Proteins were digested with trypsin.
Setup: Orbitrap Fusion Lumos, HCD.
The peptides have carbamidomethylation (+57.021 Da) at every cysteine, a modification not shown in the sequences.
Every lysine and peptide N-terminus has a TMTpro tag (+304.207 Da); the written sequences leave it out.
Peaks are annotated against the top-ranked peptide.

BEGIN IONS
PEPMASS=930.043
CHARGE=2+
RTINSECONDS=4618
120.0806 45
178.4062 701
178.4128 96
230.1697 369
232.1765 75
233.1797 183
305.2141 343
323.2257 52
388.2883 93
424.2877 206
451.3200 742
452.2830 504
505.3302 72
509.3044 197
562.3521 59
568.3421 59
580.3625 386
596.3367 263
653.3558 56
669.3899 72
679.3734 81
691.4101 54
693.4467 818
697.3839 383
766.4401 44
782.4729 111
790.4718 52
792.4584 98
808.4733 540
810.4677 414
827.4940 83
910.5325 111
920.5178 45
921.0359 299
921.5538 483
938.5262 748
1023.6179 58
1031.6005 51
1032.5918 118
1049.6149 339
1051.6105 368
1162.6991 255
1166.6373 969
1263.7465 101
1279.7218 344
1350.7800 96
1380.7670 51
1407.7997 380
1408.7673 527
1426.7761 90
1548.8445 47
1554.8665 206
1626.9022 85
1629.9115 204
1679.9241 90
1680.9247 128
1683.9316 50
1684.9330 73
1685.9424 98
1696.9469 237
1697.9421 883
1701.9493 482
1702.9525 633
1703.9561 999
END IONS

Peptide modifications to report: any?
No, there is none to report.

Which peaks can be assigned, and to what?
- 451.3200: y1
- 580.3625: y2
- 693.4467: y3
- 808.4733: y4
- 921.5538: y5
- 1049.6149: y6
- 1162.6991: y7
- 1263.7465: y8
- 1350.7800: y9
- 1407.7997: y10
- 452.2830: b1
- 509.3044: b2
- 596.3367: b3
- 697.3839: b4
- 810.4677: b5
- 938.5262: b6
- 1051.6105: b7
- 1166.6373: b8
- 1279.7218: b9
- 1408.7673: b10
- 562.3521: y2-H2O
- 1031.6005: y6-H2O
- 1032.5918: y6-NH3
- 679.3734: b4-H2O
- 792.4584: b5-H2O
- 920.5178: b6-H2O
- 424.2877: a1
- 568.3421: a3
- 669.3899: a4
- 782.4729: a5
- 910.5325: a6
- 1023.6179: a7
- 1380.7670: a10
- 921.0359: precursor-H2O(2+)
- 120.0806: immonium F
- 305.2141: tag ion

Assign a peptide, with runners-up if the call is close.
FGSTLQLDLEK [very high]

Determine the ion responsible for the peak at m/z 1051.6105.
That peak, m/z 1051.6105, is b7: the first 7 residues (FGSTLQL), charge 1+.

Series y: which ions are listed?
y1, y2, y3, y4, y5, y6, y7, y8, y9 and y10.

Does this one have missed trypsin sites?
Count: 0.

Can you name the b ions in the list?
b1, b2, b3, b4, b5, b6, b7, b8, b9 and b10.